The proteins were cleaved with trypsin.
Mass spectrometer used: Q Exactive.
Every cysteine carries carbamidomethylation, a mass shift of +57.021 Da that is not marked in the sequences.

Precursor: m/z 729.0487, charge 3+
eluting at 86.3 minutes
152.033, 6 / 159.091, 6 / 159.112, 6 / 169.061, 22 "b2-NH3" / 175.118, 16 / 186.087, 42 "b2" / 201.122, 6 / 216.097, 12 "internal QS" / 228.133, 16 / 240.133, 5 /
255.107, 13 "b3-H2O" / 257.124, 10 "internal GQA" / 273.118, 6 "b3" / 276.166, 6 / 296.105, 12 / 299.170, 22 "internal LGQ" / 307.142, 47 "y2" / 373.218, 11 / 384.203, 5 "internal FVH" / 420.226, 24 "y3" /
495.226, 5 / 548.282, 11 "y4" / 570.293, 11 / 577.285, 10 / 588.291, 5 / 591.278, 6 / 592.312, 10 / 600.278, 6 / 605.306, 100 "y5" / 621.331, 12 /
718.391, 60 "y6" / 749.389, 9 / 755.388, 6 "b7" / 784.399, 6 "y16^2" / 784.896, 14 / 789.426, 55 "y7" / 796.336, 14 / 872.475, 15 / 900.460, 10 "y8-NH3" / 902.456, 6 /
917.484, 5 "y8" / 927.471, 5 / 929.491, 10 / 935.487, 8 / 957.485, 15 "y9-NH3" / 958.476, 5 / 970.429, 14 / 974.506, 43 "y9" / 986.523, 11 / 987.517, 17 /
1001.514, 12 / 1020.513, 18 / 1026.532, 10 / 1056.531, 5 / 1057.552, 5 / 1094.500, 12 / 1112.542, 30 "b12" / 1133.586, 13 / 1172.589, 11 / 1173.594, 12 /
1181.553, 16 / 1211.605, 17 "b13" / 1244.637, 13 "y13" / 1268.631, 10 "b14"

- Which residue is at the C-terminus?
  K, that is, lysine.

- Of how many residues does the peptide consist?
  Length: 22 residues.

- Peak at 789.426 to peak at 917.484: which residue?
  Gap: 128.058 | Match: glutamine (Q) | Residue mass: 128.059

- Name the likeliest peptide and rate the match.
  GQSVFVHSVGGGVGQALGQLCK
Certainty: fairly high, 90%